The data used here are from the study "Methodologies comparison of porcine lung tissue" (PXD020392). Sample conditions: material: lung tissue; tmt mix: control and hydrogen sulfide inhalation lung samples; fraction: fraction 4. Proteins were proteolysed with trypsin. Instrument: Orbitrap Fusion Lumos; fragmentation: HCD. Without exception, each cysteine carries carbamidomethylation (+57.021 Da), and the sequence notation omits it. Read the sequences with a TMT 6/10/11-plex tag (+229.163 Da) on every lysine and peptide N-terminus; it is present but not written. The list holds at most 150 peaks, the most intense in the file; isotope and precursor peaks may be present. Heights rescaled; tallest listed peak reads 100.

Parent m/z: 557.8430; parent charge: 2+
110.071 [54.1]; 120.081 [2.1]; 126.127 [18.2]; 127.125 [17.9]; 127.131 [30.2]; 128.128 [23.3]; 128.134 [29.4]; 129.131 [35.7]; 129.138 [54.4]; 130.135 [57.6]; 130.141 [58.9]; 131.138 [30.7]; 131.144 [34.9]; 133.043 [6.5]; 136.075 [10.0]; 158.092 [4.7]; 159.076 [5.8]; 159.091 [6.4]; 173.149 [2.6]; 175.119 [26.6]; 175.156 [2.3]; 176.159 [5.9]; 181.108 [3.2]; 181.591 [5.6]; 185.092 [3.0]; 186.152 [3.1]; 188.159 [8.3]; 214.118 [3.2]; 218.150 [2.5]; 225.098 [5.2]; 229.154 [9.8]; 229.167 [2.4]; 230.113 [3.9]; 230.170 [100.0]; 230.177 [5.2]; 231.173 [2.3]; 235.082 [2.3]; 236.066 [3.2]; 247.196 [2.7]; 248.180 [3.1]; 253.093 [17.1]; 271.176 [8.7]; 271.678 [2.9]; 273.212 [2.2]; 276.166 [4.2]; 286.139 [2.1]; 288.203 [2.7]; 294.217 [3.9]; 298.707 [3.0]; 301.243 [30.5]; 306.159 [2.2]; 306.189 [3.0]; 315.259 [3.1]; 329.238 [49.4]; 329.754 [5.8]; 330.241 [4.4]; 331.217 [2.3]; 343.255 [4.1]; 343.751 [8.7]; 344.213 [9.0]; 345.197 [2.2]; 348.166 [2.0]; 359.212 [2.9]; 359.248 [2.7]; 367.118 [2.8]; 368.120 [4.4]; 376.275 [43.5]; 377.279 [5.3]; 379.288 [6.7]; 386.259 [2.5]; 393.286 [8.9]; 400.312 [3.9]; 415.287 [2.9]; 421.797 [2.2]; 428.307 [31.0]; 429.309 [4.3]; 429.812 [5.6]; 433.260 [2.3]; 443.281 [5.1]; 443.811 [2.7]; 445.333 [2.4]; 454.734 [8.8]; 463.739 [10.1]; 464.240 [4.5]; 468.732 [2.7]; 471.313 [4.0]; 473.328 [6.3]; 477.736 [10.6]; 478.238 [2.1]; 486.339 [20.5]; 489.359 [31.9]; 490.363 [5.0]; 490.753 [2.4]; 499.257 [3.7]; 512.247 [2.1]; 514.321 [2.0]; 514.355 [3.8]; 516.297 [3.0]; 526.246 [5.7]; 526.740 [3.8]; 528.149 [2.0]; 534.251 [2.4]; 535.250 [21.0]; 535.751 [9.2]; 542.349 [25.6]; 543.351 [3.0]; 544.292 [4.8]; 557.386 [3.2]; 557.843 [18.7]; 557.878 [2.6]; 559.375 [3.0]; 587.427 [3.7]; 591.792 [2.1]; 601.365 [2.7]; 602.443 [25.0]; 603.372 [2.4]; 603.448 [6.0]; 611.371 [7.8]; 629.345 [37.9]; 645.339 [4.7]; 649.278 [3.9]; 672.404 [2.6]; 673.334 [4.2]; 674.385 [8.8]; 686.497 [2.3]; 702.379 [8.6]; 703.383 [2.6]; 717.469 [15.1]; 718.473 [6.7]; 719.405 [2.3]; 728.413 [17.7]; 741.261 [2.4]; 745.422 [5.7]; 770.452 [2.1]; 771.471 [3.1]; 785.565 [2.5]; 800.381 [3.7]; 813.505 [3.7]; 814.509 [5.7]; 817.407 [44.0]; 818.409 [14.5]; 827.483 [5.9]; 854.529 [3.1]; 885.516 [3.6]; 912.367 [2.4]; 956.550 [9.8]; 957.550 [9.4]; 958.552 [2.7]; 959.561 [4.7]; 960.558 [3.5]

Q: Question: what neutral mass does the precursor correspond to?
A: Taking the proton mass 1.00728 off the m/z and then multiplying by 2 gives 1113.671 Da.

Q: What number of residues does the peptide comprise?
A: Peptide length = 8 residues.

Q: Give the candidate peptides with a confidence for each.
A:
1. NVADVVIR	99%

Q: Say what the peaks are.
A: y1 = 175.119 | y2 = 288.203 | y4 = 486.339 | y5 = 601.365 | y6 = 672.404 | y7 = 771.471 | b1 = 344.213 | b2 = 443.281 | b3 = 514.321 | b4 = 629.345 | b5 = 728.413 | b6 = 827.483 | y1-NH3 = 158.092 | y2-NH3 = 271.176 | a2 = 415.287 | precursor++ = 557.843 | tag ion = 230.170 | reporter = 126.127 | reporter = 127.125 | reporter = 127.131 | reporter = 128.128 | reporter = 128.134 | reporter = 129.131 | reporter = 129.138 | reporter = 130.135 | reporter = 130.141 | reporter = 131.138 | reporter = 131.144 | tag ion 13C = 231.173

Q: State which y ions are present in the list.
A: y1, y2, y4, y5, y6 and y7.

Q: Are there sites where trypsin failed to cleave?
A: There are none.

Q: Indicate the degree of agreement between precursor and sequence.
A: Calculation gives m/z 557.8427, hence an error of +0.5 ppm.